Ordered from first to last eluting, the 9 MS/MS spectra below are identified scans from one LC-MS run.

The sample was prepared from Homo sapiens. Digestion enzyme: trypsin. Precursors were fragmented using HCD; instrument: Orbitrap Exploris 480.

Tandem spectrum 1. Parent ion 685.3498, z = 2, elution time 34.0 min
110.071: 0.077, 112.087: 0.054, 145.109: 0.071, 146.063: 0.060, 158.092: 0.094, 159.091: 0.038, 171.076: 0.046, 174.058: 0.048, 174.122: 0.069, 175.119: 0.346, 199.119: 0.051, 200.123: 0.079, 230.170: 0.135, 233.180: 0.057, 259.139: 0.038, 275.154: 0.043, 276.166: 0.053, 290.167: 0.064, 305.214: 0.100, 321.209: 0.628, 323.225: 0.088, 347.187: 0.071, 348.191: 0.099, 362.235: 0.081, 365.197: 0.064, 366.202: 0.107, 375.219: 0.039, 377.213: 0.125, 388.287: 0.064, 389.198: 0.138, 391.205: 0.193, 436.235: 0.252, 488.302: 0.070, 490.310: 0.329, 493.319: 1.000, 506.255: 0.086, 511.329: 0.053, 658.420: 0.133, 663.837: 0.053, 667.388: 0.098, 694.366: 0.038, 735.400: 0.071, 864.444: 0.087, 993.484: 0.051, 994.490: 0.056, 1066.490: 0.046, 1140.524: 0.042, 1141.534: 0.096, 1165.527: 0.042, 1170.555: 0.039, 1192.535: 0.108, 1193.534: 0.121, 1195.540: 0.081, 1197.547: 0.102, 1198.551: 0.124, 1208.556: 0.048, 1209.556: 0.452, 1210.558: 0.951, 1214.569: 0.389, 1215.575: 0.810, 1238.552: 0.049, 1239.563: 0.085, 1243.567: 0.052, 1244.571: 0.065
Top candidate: [+42.0106]-MEK[+304.2071]EETTR
Confidence: fairly confident
Next best: none
Error: -2.1 ppm | Share of listed intensity explained: 14%
Ions assigned:
ion	m/z
y1	175.119
y3	377.213
whole tag	305.214
y1-NH3	158.092
b4	864.444
y4	506.255
b3	735.400
a1	146.063
b5 M+1	994.490
Imm-R-NH3	112.087
y2	276.166
b5	993.484
b1	174.058
y2-NH3	259.139

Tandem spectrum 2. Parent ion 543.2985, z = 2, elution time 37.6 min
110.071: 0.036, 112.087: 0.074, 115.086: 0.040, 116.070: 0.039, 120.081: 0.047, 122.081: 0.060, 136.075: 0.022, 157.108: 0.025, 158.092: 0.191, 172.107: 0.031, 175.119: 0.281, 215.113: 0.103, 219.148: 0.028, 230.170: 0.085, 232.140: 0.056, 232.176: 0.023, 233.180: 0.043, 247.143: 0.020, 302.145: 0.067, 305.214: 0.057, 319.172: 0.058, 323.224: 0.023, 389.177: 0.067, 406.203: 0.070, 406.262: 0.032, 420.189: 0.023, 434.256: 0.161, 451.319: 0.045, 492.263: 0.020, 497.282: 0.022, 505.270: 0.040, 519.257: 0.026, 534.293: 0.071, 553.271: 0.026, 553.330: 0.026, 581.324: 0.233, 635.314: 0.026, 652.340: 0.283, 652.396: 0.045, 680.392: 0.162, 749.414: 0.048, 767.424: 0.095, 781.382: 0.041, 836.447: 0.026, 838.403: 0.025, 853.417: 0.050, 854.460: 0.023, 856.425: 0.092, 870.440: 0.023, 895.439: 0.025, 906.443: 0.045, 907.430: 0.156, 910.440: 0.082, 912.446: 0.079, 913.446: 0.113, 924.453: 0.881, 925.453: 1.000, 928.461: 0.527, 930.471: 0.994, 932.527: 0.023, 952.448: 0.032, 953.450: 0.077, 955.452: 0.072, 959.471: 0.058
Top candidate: [+304.2071]-EFVSSGR
Confidence: confident
Next best: none
Error: -1.2 ppm | Share of listed intensity explained: 32%
Ions assigned:
ion	m/z
y6	652.340
y1	175.119
b2	581.324
y1-NH3	158.092
b3	680.392
b1	434.256
y2-NH3	215.113
b4	767.424
Imm-R-NH3	112.087
precursor-H2O^2	534.293
y4	406.203
y3-NH3	302.145
y4-NH3	389.177
y3	319.172
whole tag	305.214
y2	232.140
b4-H2O	749.414
Imm-F	120.081
a3	652.396
y5	505.270
a1	406.262
a2	553.330
y6-NH3	635.314
b5-H2O	836.447
y1-H2O	157.108
b5	854.460

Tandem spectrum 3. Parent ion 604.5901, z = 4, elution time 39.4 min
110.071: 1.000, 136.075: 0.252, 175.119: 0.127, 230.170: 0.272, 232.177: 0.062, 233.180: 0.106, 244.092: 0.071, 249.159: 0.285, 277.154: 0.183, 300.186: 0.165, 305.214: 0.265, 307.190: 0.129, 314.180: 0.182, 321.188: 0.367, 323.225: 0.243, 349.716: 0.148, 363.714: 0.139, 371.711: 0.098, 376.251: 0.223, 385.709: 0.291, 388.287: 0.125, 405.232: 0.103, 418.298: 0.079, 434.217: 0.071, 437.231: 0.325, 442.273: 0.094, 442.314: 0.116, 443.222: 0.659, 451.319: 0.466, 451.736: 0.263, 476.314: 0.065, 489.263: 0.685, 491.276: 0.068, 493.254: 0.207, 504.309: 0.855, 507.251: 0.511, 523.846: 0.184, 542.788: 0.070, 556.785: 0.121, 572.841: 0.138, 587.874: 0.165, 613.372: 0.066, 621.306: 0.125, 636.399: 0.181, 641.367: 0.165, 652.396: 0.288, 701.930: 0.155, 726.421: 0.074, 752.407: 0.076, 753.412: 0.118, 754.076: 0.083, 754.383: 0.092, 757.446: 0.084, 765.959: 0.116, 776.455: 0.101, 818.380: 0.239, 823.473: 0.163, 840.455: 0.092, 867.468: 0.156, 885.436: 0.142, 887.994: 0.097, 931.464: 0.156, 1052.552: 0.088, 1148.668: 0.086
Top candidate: [+304.2071]-AQHEDQVEQYK[+304.2071]K[+304.2071]
Confidence: confident
Next best: none
Error: -2.6 ppm | Share of listed intensity explained: 55%
Ions assigned:
ion	m/z
Imm-H	110.071
b2	504.309
b5^2	443.222
b6^2	507.251
y1	451.319
b3^2	321.188
b4^2	385.709
y5^2	652.396
whole tag	305.214
Imm-Y	136.075
b1	376.251
y3^2	523.846
y4^2	587.874
b3	641.367
y8^2	823.473
y6^2	701.930
b5	885.436
b8^2	621.306
b7^2	556.785
y2^2	442.314
y7^2	765.959
y9^2	887.994
y7-NH3^2	757.446
b4-H2O	752.407
b5-H2O^2	434.217
internal DQ	244.092
a3	613.372
a2	476.314

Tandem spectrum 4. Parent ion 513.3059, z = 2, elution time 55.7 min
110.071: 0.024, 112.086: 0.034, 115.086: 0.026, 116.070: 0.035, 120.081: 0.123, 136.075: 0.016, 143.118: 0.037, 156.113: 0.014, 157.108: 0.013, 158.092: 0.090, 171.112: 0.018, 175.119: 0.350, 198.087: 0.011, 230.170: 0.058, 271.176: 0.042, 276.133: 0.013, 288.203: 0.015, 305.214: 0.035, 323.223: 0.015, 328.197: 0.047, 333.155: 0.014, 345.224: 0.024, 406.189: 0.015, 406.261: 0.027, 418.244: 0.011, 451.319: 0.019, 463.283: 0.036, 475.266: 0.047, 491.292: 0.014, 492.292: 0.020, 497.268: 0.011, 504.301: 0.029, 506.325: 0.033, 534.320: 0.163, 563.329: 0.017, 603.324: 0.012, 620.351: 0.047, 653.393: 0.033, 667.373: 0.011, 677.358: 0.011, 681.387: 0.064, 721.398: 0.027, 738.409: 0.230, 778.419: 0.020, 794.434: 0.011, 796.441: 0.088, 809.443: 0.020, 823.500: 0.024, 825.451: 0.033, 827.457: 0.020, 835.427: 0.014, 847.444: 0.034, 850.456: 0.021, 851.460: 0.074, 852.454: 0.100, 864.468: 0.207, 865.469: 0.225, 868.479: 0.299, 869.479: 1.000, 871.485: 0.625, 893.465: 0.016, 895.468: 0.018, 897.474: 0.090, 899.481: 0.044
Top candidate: [+304.2071]-TGAFGLR
Confidence: confident
Next best: none
Error: -1.7 ppm | Share of listed intensity explained: 32%
Ions assigned:
ion	m/z
y1	175.119
b5	738.409
b3	534.320
Imm-F	120.081
y1-NH3	158.092
b4	681.387
y6	620.351
y3-NH3	328.197
y4-NH3	475.266
y2-NH3	271.176
b2	463.283
whole tag	305.214
Imm-R-NH3	112.086
a4	653.393
a3	506.325
precursor-H2O^2	504.301
b1	406.261
y3	345.224
y4	492.292
y5	563.329
y2	288.203
internal GAFG	333.155
y1-H2O	157.108
internal GAF	276.133
y6-NH3	603.324

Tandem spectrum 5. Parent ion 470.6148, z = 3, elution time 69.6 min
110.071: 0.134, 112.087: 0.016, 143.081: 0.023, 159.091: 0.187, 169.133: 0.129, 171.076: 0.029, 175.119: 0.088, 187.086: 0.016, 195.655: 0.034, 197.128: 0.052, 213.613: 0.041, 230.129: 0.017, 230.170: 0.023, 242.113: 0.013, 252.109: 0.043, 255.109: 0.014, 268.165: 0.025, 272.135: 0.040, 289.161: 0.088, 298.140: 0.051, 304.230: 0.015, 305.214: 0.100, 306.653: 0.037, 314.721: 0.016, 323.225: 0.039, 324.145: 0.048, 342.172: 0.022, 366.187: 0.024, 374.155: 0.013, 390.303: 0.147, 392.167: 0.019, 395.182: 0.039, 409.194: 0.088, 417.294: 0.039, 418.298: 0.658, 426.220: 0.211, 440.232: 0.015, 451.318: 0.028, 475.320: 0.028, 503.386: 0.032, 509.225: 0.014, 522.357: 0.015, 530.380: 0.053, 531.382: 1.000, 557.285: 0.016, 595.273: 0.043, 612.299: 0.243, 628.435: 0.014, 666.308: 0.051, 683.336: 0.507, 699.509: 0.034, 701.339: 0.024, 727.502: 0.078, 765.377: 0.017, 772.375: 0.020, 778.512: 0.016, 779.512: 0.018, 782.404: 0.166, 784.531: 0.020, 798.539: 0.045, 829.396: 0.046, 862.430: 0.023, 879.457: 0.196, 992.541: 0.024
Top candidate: [+304.2071]-ILPVAWHNR
Confidence: confident
Next best: none
Error: -2.7 ppm | Share of listed intensity explained: 88%
Ions assigned:
ion	m/z
b2	531.382
b1	418.298
y5	683.336
y4	612.299
y3	426.220
y7	879.457
Imm-W	159.091
y6	782.404
a1	390.303
Imm-H	110.071
internal PV-CO	169.133
whole tag	305.214
y1	175.119
y3-NH3	409.194
y2	289.161
b4	727.502
internal PV	197.128
y4-NH3^2	298.140
y5-NH3	666.308
internal WH	324.145
b5	798.539
internal HN	252.109
y4-NH3	595.273
y3^2	213.613
y2-NH3	272.135
internal AWH	395.182
y4^2	306.653
a4	699.509
a2	503.386
internal PVA	268.165
y8	992.541
y7-NH3	862.430
y5^2	342.172
y6-NH3	765.377
Imm-R-NH3	112.087
y7^2	440.232
internal AWHN	509.225
b3	628.435

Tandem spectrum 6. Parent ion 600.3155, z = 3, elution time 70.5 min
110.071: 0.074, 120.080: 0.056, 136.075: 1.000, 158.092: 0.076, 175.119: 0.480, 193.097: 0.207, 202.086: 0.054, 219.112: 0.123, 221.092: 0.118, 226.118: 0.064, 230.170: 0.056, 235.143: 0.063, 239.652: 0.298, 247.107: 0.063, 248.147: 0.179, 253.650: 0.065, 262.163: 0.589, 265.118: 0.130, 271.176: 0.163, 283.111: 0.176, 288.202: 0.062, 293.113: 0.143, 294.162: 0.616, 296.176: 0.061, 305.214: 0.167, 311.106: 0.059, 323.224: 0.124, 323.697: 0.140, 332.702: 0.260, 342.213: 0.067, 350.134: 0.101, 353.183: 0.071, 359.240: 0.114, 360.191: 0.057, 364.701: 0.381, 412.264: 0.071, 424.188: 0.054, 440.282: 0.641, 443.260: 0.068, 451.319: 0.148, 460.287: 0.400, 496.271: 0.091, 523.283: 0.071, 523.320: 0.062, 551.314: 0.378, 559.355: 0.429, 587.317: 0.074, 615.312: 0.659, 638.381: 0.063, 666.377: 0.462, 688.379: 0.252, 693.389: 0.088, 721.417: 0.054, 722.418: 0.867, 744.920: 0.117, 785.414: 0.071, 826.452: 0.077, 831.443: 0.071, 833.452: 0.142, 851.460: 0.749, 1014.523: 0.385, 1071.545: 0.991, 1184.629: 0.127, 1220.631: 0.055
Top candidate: [+304.2071]-M[+15.9949]YLGYEYVTAIR
Confidence: confident
Next best: none
Error: -2.7 ppm | Share of listed intensity explained: 58%
Ions assigned:
ion	m/z
Imm-Y	136.075
y9	1071.545
y6	722.418
y7	851.460
b2	615.312
y1	175.119
y5	559.355
y4	460.287
y8	1014.523
b2-CH4SO	551.314
internal GY-CO	193.097
whole tag	305.214
y2-NH3	271.176
internal YE	293.113
y7-H2O	833.452
internal YE-CO	265.118
y10	1184.629
internal GY	221.092
y3	359.240
internal GYE	350.134
y1-NH3	158.092
a2	587.317
b4	785.414
y4-NH3	443.260
y3-NH3	342.213
y2	288.202
b4-CH4SO	721.417

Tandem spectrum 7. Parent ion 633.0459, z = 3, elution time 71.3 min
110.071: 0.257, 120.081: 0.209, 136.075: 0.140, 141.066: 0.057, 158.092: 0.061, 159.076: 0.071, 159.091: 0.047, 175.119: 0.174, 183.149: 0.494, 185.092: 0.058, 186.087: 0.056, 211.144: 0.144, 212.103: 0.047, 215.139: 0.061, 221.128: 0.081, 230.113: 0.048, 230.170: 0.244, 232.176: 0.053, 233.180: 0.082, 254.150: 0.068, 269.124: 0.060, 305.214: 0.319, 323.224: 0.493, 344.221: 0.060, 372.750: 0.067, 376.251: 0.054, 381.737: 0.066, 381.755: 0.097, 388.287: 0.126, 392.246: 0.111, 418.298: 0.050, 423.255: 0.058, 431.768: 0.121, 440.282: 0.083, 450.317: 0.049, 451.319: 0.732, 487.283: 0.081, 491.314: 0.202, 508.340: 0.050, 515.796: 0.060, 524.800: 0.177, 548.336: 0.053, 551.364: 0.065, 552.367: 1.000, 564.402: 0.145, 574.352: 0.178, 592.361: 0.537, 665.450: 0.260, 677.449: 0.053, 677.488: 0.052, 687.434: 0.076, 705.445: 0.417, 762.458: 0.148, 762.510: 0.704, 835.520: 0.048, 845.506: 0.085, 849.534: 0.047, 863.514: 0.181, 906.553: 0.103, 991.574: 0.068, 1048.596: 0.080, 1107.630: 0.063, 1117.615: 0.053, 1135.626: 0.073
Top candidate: [+304.2071]-SVTLGTQGSPITK[+304.2071]
Confidence: confident
Next best: none
Error: -1.0 ppm | Share of listed intensity explained: 66%
Ions assigned:
ion	m/z
y2	552.367
y1	451.319
y4	762.510
b3	592.361
internal PI-CO	183.149
b4	705.445
whole tag	305.214
y3	665.450
b2	491.314
b6	863.514
b3-H2O	574.352
internal PI	211.144
b1	392.246
y6	906.553
y4^2	381.755
b6-H2O	845.506
b8	1048.596
b4-H2O	687.434
b9	1135.626
internal GT	159.076
b7	991.574
y4-H2O^2	372.750
a9	1107.630
internal TL	215.139
internal QG-CO	158.092
internal SP	185.092
internal GT-H2O	141.066
internal QG	186.087
b9-H2O	1117.615
a4	677.449
internal TQ	230.113
a6	835.520
y5	849.534
internal TQ-H2O	212.103

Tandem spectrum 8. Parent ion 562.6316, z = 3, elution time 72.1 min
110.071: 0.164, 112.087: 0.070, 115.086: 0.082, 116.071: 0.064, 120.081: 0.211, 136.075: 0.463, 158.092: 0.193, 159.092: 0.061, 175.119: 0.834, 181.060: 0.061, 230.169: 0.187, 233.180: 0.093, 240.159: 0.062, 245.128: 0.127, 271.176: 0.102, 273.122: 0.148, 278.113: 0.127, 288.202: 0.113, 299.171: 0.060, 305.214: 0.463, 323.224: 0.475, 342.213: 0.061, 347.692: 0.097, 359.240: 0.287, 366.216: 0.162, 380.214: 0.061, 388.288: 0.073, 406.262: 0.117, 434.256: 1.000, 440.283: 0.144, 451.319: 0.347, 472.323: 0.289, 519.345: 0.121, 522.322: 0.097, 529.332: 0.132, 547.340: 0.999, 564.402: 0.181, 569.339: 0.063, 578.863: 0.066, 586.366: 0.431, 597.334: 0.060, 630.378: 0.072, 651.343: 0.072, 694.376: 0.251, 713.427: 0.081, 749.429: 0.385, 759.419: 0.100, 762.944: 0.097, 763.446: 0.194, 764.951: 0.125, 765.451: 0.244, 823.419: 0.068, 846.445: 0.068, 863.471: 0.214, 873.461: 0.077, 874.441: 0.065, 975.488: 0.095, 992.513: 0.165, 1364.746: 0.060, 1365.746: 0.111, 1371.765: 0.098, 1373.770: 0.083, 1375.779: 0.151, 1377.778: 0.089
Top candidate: [+304.2071]-EIM[+15.9949]ENYNIALR
Confidence: confident
Next best: none
Error: -2.9 ppm | Share of listed intensity explained: 62%
Ions assigned:
ion	m/z
b1	434.256
b2	547.340
y1	175.119
Imm-Y	136.075
whole tag	305.214
y5	586.366
y6	749.429
y4	472.323
y3	359.240
b3	694.376
y7	863.471
y1-NH3	158.092
y8	992.513
b2-H2O	529.332
internal NY	278.113
a2	519.345
a1	406.262
y2	288.202
y2-NH3	271.176
b4-CH4SO	759.419
y8-NH3	975.488
b5-CH4SO	873.461
b3-CH4SO	630.378
Imm-R-NH3	112.087
y7-NH3	846.445
b4	823.419
y5-NH3	569.339
y3-NH3	342.213
internal NIA	299.171

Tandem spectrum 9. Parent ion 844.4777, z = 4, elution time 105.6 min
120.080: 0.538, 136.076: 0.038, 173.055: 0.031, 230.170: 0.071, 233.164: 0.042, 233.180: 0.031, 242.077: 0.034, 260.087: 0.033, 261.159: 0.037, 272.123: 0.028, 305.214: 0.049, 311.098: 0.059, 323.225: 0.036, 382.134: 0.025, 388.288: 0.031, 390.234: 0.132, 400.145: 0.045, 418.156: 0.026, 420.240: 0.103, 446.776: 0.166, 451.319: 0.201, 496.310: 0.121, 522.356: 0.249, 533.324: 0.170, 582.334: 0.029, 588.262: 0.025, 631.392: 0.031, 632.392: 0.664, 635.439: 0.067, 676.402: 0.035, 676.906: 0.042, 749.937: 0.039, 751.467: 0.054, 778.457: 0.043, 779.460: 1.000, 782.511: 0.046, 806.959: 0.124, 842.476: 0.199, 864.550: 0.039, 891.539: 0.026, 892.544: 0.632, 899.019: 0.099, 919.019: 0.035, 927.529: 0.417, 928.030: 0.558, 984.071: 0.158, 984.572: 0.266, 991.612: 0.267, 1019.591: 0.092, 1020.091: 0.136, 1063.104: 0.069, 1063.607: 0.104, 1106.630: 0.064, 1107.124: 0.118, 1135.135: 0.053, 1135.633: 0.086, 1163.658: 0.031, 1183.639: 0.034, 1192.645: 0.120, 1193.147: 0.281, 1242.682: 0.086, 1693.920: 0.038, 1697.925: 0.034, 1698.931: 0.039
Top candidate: [+304.2071]-DIVFLVDGSSALGLANFNAIRDFIAK[+304.2071]
Confidence: confident
Next best: none
Error: -2.3 ppm | Share of listed intensity explained: 85%
Ions assigned:
ion	m/z
b4	779.460
b3	632.392
b5	892.544
y14^2 M+1	928.030
Imm-F	120.080
y14^2	927.529
y20^2 M+1	1193.147
b6	991.612
y15^2 M+1	984.572
y2	522.356
y1	451.319
y12^2	842.476
b2	533.324
y15^2	984.071
y16^2 M+1	1020.091
y11^2	806.959
y20^2	1192.645
y17^2 M+1	1063.607
b1	420.240
y13^2	899.019
y16^2	1019.591
y19^2 M+1	1135.633
y17^2	1063.104
y3	635.439
b7	1106.630
a4	751.467
y19^2	1135.135
whole tag	305.214
y4	782.511
internal FL-CO	233.164
y9^2 M+1	676.906
a5	864.550
y10^2	749.937
internal FL	261.159
y9^2	676.402
y14-NH3^2	919.019
y20-H2O^2	1183.639
internal DGS-H2O	242.077
internal DGS	260.087
internal DG	173.055
b8	1163.658
internal VDG	272.123